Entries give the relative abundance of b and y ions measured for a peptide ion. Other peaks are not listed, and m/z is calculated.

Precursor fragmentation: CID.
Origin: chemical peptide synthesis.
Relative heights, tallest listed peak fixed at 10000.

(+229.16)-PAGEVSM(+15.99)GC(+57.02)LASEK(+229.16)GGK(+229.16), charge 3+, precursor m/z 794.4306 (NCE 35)
376.276; 2439 [y1]
398.260; 3171 [b2]
424.292; 10000 [y4(2+)]
433.297; 2195 [y2]
455.282; 2683 [b3]
488.813; 3660 [y5(2+)]
490.319; 9023 [y3]
532.329; 8779 [y6(2+)]
584.324; 9268 [b4]
683.393; 8535 [b5]
704.405; 1708 [y9(2+)]
732.916; 7559 [y10(2+)]
770.425; 4390 [b6]
806.434; 975 [y11(2+)]
847.577; 5366 [y4]
849.950; 5366 [y12(2+)]
899.484; 5854 [y13(2+)]
917.460; 1708 [b7]
946.487; 5366 [b14(2+)]
964.005; 975 [y14(2+)]
974.481; 2195 [b8]
976.619; 2683 [y5]
992.516; 4146 [y15(2+)]
1003.508; 1951 [b16(2+)]
1028.034; 1951 [y16(2+)]
1063.651; 6831 [y6]
1134.688; 4390 [y7]
1247.772; 1219 [y8]
1318.633; 975 [b11]
1405.665; 244 [b12]
1407.803; 244 [y9]
1464.824; 732 [y10]
1534.708; 1219 [b13]

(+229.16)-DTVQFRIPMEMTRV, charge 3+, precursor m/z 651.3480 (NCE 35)
345.197; 2222 [b1]
488.751; 10000 [y8(2+)]
506.276; 2222 [y4]
545.313; 4443 [b3]
593.843; 3333 [b8(2+)]
635.318; 1111 [y5]
640.336; 1111 [y10(2+)]
659.363; 1111 [b9(2+)]
673.372; 3333 [b4]
723.884; 10000 [b10(2+)]
789.404; 4443 [b11(2+)]
804.423; 5557 [y13(2+)]
839.928; 2222 [b12(2+)]
863.411; 5557 [y7]
976.495; 2222 [y8]

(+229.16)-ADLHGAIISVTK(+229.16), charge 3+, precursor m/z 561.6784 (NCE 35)
333.692; 417 [b4(2+)]
376.276; 3472 [y1]
397.722; 139 [b6(2+)]
416.234; 1250 [b2]
477.323; 10000 [y2]
510.806; 417 [b8(2+)]
529.318; 139 [b3]
554.322; 1111 [b9(2+)]
576.392; 2917 [y3]
577.858; 695 [y9(2+)]
603.856; 1945 [b10(2+)]
634.400; 1389 [y10(2+)]
654.380; 2778 [b11(2+)]
663.424; 6807 [y4]
666.377; 417 [b4]
776.508; 3193 [y5]
794.436; 278 [b6]
889.592; 417 [y6]
907.520; 139 [b7]

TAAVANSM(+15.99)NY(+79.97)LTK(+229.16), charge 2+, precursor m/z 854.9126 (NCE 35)
343.198; 200 [b4]
376.276; 10000 [y1]
414.235; 700 [b5]
477.323; 1300 [y2]
528.278; 600 [b6]
547.761; 700 [y6(2+)]
590.407; 1899 [y3]
591.277; 3201 [y7(2+)]
615.310; 600 [b7]
648.299; 900 [y8(2+)]
683.817; 2500 [y9(2+)]
733.352; 2700 [y10(2+)]
762.345; 1899 [b8]
768.870; 3501 [y11(2+)]
804.389; 3101 [y12(2+)]
833.437; 6699 [y4]
876.388; 400 [b9]
947.480; 4099 [y5]
1094.516; 1000 [y6]
1119.418; 3000 [b10]
1181.547; 2100 [y7]
1232.502; 600 [b11]
1295.590; 1400 [y8]
1333.549; 2900 [b12]
1366.628; 1400 [y9]
1536.733; 700 [y11]

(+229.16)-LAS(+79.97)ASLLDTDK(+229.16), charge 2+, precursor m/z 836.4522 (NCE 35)
343.254; 1600 [b1]
376.276; 10000 [y1]
414.291; 1700 [b2]
491.303; 700 [y2]
546.311; 600 [y8(2+)]
581.290; 300 [b3]
592.350; 6499 [y3]
629.810; 300 [y9(2+)]
652.327; 1200 [b4]
665.329; 200 [y10(2+)]
707.377; 2600 [y4]
739.359; 1000 [b5]
820.461; 3000 [y5]
852.443; 300 [b6]
933.545; 1700 [y6]
965.527; 1500 [b7]
1020.577; 2000 [y7]
1080.554; 3401 [b8]
1091.615; 4700 [y8]
1181.602; 600 [b9]
1258.613; 700 [y9]
1296.629; 3101 [b10]
1329.650; 600 [y10]

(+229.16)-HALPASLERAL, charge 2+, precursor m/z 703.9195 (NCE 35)
301.187; 200 [y5(2+)]
344.703; 100 [y6(2+)]
359.240; 1100 [y3]
360.224; 300 [b5(2+)]
367.229; 2600 [b1]
380.222; 100 [y7(2+)]
403.740; 100 [b6(2+)]
438.266; 4099 [b2]
460.282; 600 [b7(2+)]
485.290; 300 [y9(2+)]
488.283; 400 [y4]
524.803; 600 [b8(2+)]
551.350; 6899 [b3]
601.367; 600 [y5]
602.854; 3899 [b9(2+)]
638.372; 5000 [b10(2+)]
648.403; 3101 [b4]
688.399; 1700 [y6]
719.440; 600 [b5]
759.436; 300 [y7]
806.472; 400 [b6]
856.489; 10000 [y8]
919.556; 500 [b7]
969.573; 3601 [y9]
1040.610; 5298 [y10]
1048.599; 1400 [b8]

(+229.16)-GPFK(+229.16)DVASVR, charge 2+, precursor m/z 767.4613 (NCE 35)
274.187; 100 [y2]
287.192; 300 [b1]
361.219; 200 [y3]
432.257; 500 [y4]
502.302; 1300 [b5(2+)]
531.325; 10000 [y5]
551.837; 400 [b6(2+)]
587.355; 700 [b7(2+)]
624.369; 1500 [y9(2+)]
630.871; 1000 [b8(2+)]
646.352; 400 [y6]
680.405; 1700 [b9(2+)]
888.571; 500 [b4]
1003.610; 10000 [y7]
1102.666; 400 [b6]
1173.703; 400 [b7]
1247.731; 700 [y9]
1260.735; 400 [b8]
1359.804; 1200 [b9]

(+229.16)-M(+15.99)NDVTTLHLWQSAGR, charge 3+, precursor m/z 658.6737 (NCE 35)
232.140; 300 [y2]
259.638; 200 [y5(2+)]
303.178; 800 [y3]
377.206; 500 [b1]
390.210; 1300 [y4]
409.219; 200 [y7(2+)]
477.749; 3501 [y8(2+)]
491.249; 100 [b2]
518.268; 1600 [y5]
534.291; 1200 [y9(2+)]
579.295; 9399 [b8(2+)]
584.815; 1400 [y10(2+)]
606.275; 2700 [b3]
635.339; 1400 [y11(2+)]
635.837; 4900 [b9(2+)]
684.873; 3501 [y12(2+)]
704.347; 10000 [y6]
705.344; 4800 [b4]
728.876; 1200 [b10(2+)]
742.386; 1200 [y13(2+)]
792.906; 1200 [b11(2+)]
799.408; 1000 [y14(2+)]
806.392; 600 [b5]
817.432; 7998 [y7]
836.422; 500 [b12(2+)]
871.940; 400 [b13(2+)]
900.451; 400 [b14(2+)]
907.439; 1100 [b6]
954.490; 3799 [y8]
1020.523; 3101 [b7]
1067.574; 300 [y9]
1157.582; 200 [b8]
1168.622; 300 [y10]
1269.670; 100 [y11]

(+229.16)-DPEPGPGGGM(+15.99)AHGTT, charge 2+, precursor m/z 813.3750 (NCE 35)
345.197; 8701 [b1]
415.194; 1100 [y4]
442.250; 400 [b2]
451.195; 300 [y10(2+)]
486.231; 500 [y5]
528.232; 200 [y12(2+)]
571.292; 10000 [b3]
633.266; 200 [y6]
641.280; 300 [y14(2+)]
668.345; 400 [b4]
674.811; 8599 [b12(2+)]
690.288; 600 [y7]
703.322; 4199 [b13(2+)]
725.367; 1600 [b5]
747.309; 700 [y8]
753.846; 8198 [b14(2+)]
804.331; 4500 [y9]
822.419; 100 [b6]
879.441; 800 [b7]
901.383; 1000 [y10]
936.462; 900 [b8]
958.405; 300 [y11]
993.484; 1100 [b9]
1055.458; 6602 [y12]
1140.519; 800 [b10]
1184.500; 200 [y13]
1211.556; 3000 [b11]
1281.553; 6401 [y14]

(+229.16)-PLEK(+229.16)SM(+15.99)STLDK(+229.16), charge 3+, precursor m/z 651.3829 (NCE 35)
376.276; 7500 [y1]
569.350; 2500 [b3]
624.357; 7500 [b7(2+)]
756.921; 10000 [y9(2+)]
788.936; 7500 [b10(2+)]

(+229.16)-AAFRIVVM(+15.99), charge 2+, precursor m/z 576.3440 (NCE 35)
166.053; 100 [y1]
265.122; 700 [y2]
301.207; 800 [b1]
338.211; 1000 [b4(2+)]
364.190; 100 [y3]
372.244; 800 [b2]
394.753; 400 [b5(2+)]
444.287; 3101 [b6(2+)]
477.274; 200 [y4]
493.821; 10000 [b7(2+)]
519.313; 400 [b3]
633.375; 400 [y5]
675.414; 200 [b4]
780.444; 500 [y6]
788.498; 200 [b5]
851.481; 1100 [y7]
887.566; 700 [b6]
986.635; 700 [b7]